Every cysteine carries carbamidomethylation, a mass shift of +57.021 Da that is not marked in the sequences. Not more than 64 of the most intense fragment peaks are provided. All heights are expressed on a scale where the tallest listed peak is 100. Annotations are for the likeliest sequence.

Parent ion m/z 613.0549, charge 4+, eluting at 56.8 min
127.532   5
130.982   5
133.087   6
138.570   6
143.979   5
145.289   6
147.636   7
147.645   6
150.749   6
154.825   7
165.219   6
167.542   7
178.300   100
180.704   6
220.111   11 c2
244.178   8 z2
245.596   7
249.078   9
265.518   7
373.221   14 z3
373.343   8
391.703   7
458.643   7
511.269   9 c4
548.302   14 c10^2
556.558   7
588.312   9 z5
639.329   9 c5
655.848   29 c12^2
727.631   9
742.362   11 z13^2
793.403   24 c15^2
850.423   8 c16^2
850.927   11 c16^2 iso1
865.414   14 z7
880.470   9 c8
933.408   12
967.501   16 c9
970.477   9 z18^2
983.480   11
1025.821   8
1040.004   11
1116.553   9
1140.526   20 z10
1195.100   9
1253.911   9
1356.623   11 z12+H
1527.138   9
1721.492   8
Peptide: MAKYQAAVSKQSSSTNYTNELK, almost certain, 99%
Mods: none | Explained intensity: 42% | Cleavages seen: 12 of 21 | Protein match: LIM domain and actin-binding protein 1 (LIMA1, Q9UHB6) | Position in protein: 271-292

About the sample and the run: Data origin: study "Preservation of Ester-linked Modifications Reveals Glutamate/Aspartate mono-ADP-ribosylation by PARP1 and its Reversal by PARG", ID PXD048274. This sample is of Homo sapiens origin. Sample conditions: strain: U2OS; material: cells; genotype: HPF1 knockout; treatment: hydrogen peroxide; dose: 2 mM; time: 10 min; extract: nuclear soluble fraction, mono-ADP-ribose peptide enrichment. Digestion of the proteins employed trypsin. These are ETD spectra acquired on Orbitrap Fusion Lumos.